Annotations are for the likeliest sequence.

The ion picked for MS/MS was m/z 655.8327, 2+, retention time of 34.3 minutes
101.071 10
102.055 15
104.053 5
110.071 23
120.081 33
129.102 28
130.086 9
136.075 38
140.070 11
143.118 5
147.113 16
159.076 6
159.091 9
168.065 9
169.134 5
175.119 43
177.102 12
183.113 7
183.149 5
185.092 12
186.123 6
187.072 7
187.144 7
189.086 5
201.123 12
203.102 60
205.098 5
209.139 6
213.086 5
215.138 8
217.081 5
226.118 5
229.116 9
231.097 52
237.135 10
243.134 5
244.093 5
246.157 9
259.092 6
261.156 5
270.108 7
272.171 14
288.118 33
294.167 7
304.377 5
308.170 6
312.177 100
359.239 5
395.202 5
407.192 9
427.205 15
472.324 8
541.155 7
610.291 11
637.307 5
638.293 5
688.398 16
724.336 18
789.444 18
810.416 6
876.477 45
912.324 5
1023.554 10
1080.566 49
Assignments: imm E at 102.055, imm F at 120.081, internal EG-CO at 159.076, y1 at 175.119, internal GF-CO at 177.102, internal EG at 187.072, internal ST at 189.086, a2 at 203.102, internal GF at 205.098, b2-H2O at 213.086, internal EL-CO at 215.138, internal SE at 217.081, b2 at 231.097, internal EL at 243.134, y2 at 246.157, b3-H2O at 270.108, b3 at 288.118, y3 at 359.239, y4 at 472.324, y6 at 688.398, y7 at 789.444, y8 at 876.477, y9 at 1023.554, y10 at 1080.566
Suggested sequence: TEGFSTSELIAR (firm)
Modified residues: none | Calculated monoisotopic mass: 1309.6514 Da | Explained intensity: 49% | From protein: ethanolamine-phosphate cytidylyltransferase (PCOR1329_LOCUS66879, A0ABN9WJ79) | Position in protein: 186-197 | Precursor neutral mass: 1309.651 Da | Order not fixed by the main ion series: T1-E2, S7-E8

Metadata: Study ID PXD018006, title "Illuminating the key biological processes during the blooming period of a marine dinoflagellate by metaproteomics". Species sampled: Prorocentrum donghaiense. Experimental condition: material: cells (field phytoplankton); setting: coastal sea, dinoflagellate bloom area; extract: tryptic peptides, high-pH reversed-phase fraction. Protease for the digest: trypsin. Mass spectrometer Q Exactive HF, fragmentation HCD.